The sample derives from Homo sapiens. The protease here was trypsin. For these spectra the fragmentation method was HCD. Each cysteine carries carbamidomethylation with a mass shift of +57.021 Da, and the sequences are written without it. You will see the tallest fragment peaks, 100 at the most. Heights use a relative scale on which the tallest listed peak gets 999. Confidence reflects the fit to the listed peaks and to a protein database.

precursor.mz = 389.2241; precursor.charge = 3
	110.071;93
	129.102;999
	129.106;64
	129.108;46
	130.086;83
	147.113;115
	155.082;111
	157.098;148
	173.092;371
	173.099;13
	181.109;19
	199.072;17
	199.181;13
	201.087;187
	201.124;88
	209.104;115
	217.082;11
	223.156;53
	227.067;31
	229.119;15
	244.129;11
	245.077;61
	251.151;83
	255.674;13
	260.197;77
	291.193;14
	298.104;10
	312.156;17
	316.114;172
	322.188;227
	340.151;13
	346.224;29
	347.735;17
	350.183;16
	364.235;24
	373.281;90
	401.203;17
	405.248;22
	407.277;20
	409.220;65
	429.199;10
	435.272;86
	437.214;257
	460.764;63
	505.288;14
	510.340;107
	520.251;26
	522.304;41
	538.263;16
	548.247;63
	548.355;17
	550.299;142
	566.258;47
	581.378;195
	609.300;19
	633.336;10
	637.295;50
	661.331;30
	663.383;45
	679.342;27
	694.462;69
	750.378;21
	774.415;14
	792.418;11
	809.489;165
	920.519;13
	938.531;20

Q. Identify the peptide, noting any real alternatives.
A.
1. GVAEDIAHILK	99%

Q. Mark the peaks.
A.
* 147.11 = y1
* 260.20 = y2
* 373.28 = y3
* 510.34 = y4
* 255.67 = y4²⁺
* 581.38 = y5
* 291.19 = y5²⁺
* 694.46 = y6
* 347.74 = y6²⁺
* 809.49 = y7
* 405.25 = y7²⁺
* 938.53 = y8
* 505.29 = y9²⁺
* 157.10 = b2
* 130.09 = y1-NH3
* 920.52 = y8-H2O
* 460.76 = y8-H2O²⁺
* 129.10 = a2
* 173.09 = int. AE-CO
* 181.11 = int. AH-CO
* 201.09 = int. AE
* 201.12 = int. DI-CO
* 209.10 = int. AH
* 217.08 = int. ED-CO
* 223.16 = int. HI-CO
* 227.07 = int. ED-H2O
* 229.12 = int. DI
* 245.08 = int. ED
* 251.15 = int. HI
* 298.10 = int. AED-H2O
* 316.11 = int. AED
* 322.19 = int. IAH
* 364.24 = int. HIL
* 429.20 = int. AEDI
* 435.27 = int. IAHI
* 437.21 = int. DIAH
* 110.07 = imm. H

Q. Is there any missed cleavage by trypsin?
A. No, none.